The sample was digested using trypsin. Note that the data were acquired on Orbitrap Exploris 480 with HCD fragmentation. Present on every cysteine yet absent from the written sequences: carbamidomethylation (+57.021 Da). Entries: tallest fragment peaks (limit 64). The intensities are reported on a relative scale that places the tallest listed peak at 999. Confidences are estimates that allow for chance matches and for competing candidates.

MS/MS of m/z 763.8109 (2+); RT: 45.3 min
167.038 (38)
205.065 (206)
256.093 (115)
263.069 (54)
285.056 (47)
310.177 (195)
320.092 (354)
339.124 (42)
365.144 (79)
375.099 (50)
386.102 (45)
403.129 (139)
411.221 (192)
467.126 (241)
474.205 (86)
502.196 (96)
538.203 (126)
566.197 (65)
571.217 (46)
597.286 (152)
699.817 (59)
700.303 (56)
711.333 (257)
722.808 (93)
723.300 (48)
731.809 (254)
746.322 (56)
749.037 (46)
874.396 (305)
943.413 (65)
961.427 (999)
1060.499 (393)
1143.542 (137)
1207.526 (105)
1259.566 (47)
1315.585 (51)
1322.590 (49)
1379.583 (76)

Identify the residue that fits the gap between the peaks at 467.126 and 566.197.
A gap of 99.071 fits valine (V), residue mass 99.068.

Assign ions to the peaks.
310.177 [y2 +YK], 411.221 [y3 +T], 597.286 [y5 +GE], 711.333 [y6 +N], 874.396 [y7 +Y], 961.427 [y8 +S], 1060.499 [y9 +V], 1207.526 [y10 +M(+15.99)], 1379.583 [y12 +GD], 205.065 [b2 +M(+15.99)G], 320.092 [b3 +D], 467.126 [b4 +M(+15.99)], 566.197 [b5 +V], 943.413 [y8-H2O], 1315.585 [y12-CH4SO], 256.093 [b3-CH4SO], 403.129 [b4-CH4SO], 502.196 [b5-CH4SO], 538.203 [a5], 731.809 [precursor-CH4SO(2+)], 263.069 [int DM(+15.99)], 365.144 [int SYN]

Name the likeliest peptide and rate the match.
M(+15.99)GDM(+15.99)VSYNGETYK
Estimated probability: 99%

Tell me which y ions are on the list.
y2, y3, y5, y6, y7, y8, y9, y10 and y12.

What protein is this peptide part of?
Chitin-binding type-3 domain-containing protein (RvY_12482-1, A0A1D1VQ39, Ramazzottius varieornatus), residues 191 to 203.

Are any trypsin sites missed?
It has none.

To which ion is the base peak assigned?
The ion y8 accounts for m/z 961.427: the last 8 residues (SYNGETYK), charge 1+.